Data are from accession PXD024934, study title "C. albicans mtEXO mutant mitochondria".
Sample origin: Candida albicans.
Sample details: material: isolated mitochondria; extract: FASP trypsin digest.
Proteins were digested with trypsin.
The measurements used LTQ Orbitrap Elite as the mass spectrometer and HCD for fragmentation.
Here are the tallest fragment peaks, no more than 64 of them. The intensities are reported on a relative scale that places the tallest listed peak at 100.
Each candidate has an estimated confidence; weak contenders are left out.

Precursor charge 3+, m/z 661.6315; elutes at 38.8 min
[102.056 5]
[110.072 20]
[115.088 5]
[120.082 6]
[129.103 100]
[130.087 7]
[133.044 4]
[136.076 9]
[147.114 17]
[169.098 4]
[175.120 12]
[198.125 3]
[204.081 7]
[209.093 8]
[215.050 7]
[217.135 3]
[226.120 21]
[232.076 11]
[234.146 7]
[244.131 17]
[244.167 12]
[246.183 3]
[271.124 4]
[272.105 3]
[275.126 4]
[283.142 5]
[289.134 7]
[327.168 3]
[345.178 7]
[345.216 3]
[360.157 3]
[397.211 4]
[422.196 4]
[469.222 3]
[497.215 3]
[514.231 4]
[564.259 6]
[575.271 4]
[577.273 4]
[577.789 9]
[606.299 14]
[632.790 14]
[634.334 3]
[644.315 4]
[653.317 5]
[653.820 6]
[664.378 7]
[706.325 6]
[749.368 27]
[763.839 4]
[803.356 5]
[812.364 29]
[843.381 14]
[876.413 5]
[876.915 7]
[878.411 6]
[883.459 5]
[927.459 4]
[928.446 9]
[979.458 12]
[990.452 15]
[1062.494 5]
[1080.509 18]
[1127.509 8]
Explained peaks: 102.056 (immonium E), 110.072 (immonium H), 120.082 (immonium F), 133.044 (immonium C(cam)), 175.120 (y1+), 204.081 (a2+), 232.076 (b2+), 360.157 (internal-PFD), 422.196 (y6++), 497.215 (internal-PFDH), 564.259 (y8++), 632.790 (y9++), 706.325 (y5+), 763.839 (y11++), 803.356 (y12-H2O++), 812.364 (y12++), 843.381 (y6+), 876.413 (y13++), 876.915 (y13++ isotope), 990.452 (y7+), 1127.509 (y8+)
Match: AC[+57.0215]KPFDHHFHEC[+57.0215]IER
Confidence: 99%
Alternative assignments: nothing close
PTMs: carbamidomethylation on C2 and carbamidomethylation on C12; Calculated monoisotopic mass: 1981.8676 Da; Error: +2.6 ppm; Explained intensity: 31%; From protein: Cytochrome b-c1 complex subunit 6, mitochondrial (QCR6, A0A1D8PJT8); Residues: 78-92; Organism: Candida albicans; Measured neutral mass: 1981.873 Da; Order not fixed by the main ion series: A1-C2, F5-D6, E11-E14